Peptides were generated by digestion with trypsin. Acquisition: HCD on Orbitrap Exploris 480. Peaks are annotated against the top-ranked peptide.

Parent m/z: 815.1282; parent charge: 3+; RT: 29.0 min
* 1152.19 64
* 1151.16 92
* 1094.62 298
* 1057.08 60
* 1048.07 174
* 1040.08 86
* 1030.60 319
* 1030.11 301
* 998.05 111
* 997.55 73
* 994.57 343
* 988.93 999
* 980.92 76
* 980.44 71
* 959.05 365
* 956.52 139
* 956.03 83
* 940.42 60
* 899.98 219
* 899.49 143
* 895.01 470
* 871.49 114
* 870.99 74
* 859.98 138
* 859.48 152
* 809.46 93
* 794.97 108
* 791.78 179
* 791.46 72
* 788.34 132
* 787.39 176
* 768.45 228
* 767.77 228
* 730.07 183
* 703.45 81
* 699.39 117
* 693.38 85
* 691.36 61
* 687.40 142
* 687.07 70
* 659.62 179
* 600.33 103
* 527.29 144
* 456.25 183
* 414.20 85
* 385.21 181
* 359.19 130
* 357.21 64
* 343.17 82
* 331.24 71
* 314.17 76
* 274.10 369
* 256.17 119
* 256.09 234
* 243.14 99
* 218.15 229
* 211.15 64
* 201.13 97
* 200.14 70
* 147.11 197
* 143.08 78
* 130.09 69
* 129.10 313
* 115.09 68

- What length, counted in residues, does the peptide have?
  Residues: 24.

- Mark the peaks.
  147.11 y1 | 218.15 y2 | 331.24 y3 | 703.45 y7 | 794.97 y15^2 | 859.48 y16^2 | 895.01 y17^2 | 959.05 y18^2 | 994.57 y19^2 | 1094.62 y21^2 | 730.07 y21^3 | 1151.16 y22^2 | 767.77 y22^3 | 791.46 y23^3 | 143.08 b2 | 256.17 b3 | 385.21 b4 | 456.25 b5 | 527.29 b6 | 956.52 b10 | 600.33 b12^2 | 870.99 b17^2 | 899.49 b18^2 | 956.03 b19^2 | 1057.08 b21^2 | 129.10 y1-H2O | 130.09 y1-NH3 | 200.14 y2-H2O | 201.13 y2-NH3 | 997.55 b20-H2O^2 | 998.05 b20-NH3^2 | 1048.07 b21-H2O^2 | 115.09 a2 | 357.21 a4 | 809.46 precursor-NH3^3 | 243.14 IE internal | 314.17 AIE internal | 871.49 b17^2+i | 899.98 b18^2+i

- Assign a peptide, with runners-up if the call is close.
  AAIEAAKAETSRPSMIIGLTTIAK
Confidence: 0.99
Could also be: none found